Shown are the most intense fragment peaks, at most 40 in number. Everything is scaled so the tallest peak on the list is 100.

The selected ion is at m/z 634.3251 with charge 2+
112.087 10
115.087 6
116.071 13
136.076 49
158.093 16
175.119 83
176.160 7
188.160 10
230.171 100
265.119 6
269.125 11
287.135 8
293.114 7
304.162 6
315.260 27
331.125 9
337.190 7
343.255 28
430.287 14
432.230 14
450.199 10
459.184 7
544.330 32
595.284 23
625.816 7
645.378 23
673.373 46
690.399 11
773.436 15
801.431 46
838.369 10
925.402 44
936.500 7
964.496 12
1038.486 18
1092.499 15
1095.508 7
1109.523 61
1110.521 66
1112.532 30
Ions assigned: 175.119 y1 +R, 304.162 y2 +E, 595.284 y4 +QY, 838.369 y6 +NE, 925.402 y7 +S, 343.255 b1 +(tmt)-I, 430.287 b2 +S, 544.330 b3 +N, 673.373 b4 +E, 801.431 b5 +Q, 964.496 b6 +Y, 158.093 y1-NH3, 287.135 y2-NH3, 450.199 y3-NH3, 315.260 a1, 645.378 a4, 773.436 a5, 936.500 a6, 625.816 parent-NH3 2+, 265.119 int. YE-CO, 293.114 int. YE, 331.125 int. SNE, 459.184 int. SNEQ, 112.087 imm. R-NH3, 136.076 imm. Y, 230.171 tag ion
Putative IDs:
#1 (tmt)-ISNEQYER: 0.99
Mods: a TMT 6/10/11-plex tag on the N-terminus | Chemical formula: C51[13C]4H87N14[15N]O19 | Monoisotopic mass: 1266.6407 Da | Mass error: -4.0 ppm | Cleavages seen: 7 of 7 | Source protein: ATP-dependent 6-phosphofructokinase subunit beta (PFK2, P16862) | Location: 327-334 | Measured neutral mass: 1266.636 Da

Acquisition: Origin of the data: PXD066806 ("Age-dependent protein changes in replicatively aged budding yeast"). Species of origin: Saccharomyces cerevisiae. Conditions of this sample: strain: BY4743 (diploid); material: isolated nuclei. The enzyme used for digestion was trypsin. Instrument = Q Exactive.